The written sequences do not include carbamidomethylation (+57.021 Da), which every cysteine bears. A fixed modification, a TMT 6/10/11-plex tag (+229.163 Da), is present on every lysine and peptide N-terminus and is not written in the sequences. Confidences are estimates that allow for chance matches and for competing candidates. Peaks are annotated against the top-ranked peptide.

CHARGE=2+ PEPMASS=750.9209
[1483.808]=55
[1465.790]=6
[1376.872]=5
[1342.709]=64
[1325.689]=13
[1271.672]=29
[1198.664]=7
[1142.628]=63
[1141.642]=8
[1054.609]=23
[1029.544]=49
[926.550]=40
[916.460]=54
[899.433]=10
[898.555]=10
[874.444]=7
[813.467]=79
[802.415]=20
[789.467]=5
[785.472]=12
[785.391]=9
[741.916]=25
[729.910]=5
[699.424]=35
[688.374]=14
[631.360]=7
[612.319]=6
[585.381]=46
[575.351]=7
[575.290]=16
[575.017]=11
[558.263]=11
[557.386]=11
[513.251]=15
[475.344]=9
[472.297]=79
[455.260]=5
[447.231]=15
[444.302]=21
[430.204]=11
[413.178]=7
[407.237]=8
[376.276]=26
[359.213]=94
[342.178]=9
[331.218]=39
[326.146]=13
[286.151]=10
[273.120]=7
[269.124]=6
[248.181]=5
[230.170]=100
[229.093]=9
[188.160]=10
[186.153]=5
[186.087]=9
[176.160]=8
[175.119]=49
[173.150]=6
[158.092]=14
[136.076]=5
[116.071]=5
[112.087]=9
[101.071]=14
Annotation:
mz,ion
175.119,y1 +R
447.231,y4 +SGQ
575.290,y5 +Q
688.374,y6 +I
802.415,y7 +N
916.460,y8 +N
1029.544,y9 +I
1142.628,y10 +L
359.213,b1 +E
472.297,b2 +L
585.381,b3 +I
699.424,b4 +N
813.467,b5 +N
926.550,b6 +I
1054.609,b7 +Q
1141.642,b8 +S
1198.664,b9 +G
158.092,y1-NH3
286.151,y2-NH3
430.204,y4-NH3
558.263,y5-NH3
785.391,y7-NH3
899.433,y8-NH3
331.218,a1
444.302,a2
557.386,a3
785.472,a5
898.555,a6
741.916,prec-H2O^2
186.087,internal-GQ
229.093,internal-NN
273.120,internal-QSG
342.178,internal-INN
455.260,internal-LINN
101.071,imm. Q
112.087,imm. R-NH3
230.170,whole tag
Putative IDs:
1. ELINNIQSGQR (high, 99%)
PTMs: only the fixed ones; Chemical formula: C60[13C]4H110N19[15N]O21; Precursor mass error: +0.9 ppm; Share of listed intensity explained: 75%; Backbone bonds with an ion: 10 of 10; Protein match: Component of the preprotein translocase (yrbF, W8UX71); Location: 33-43; Order not fixed by the main ion series: none

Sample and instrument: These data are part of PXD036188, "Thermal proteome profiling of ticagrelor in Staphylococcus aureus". Sample species: Staphylococcus aureus. Sample details: tmt mix: ticagrelor doses and temperatures (2D thermal proteome profiling). Proteins were proteolysed with trypsin. Data acquired on Q Exactive.